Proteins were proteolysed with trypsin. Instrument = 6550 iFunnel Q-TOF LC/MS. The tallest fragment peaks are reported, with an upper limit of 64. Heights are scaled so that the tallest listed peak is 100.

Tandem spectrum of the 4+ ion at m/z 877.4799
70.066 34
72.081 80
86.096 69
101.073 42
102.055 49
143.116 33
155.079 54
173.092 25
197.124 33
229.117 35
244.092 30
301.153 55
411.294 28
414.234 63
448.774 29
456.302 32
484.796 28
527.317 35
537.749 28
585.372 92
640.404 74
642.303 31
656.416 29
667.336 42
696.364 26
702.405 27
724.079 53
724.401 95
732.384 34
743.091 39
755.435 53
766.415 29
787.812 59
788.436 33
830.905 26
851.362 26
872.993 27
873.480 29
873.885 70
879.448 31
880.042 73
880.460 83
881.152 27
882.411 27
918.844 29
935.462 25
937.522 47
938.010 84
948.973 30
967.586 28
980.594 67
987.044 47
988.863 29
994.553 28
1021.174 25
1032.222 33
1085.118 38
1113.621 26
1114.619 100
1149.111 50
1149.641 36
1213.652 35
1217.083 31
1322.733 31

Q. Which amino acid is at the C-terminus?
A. Arginine, symbol R.

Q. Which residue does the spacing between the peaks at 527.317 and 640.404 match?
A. Gap of 113.087 observed, consistent with residue mass 113.084 for leucine or isoleucine (L/I).

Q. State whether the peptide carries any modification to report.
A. Negative.

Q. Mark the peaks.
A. 585.372 is y5; 656.416 is y6; 980.594 is y9; 872.993 is y16++; 937.522 is y17++; 987.044 is y18++; 1085.118 is y20++; 1113.621 is y21++; 1149.111 is y22++; 766.415 is y22+++; 1213.652 is y23++; 880.460 is y26+++; 173.092 is b2; 301.153 is b3; 414.234 is b4; 527.317 is b5; 640.404 is b6; 755.435 is b7; 967.586 is b9; 155.079 is b2-H2O; 229.117 is int(LD); 244.092 is int(GGE); 70.066 is imm(P); 72.081 is imm(V); 86.096 is imm(L/I); 102.055 is imm(E)

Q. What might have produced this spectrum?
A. ATQLLLDIVGGEAGPVVEAVSEQHLPQVAPVTLR
Probability correct: 99%

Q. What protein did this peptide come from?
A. Phenylalanine--tRNA ligase beta subunit (pheT, Q88K22), residues 376 to 409.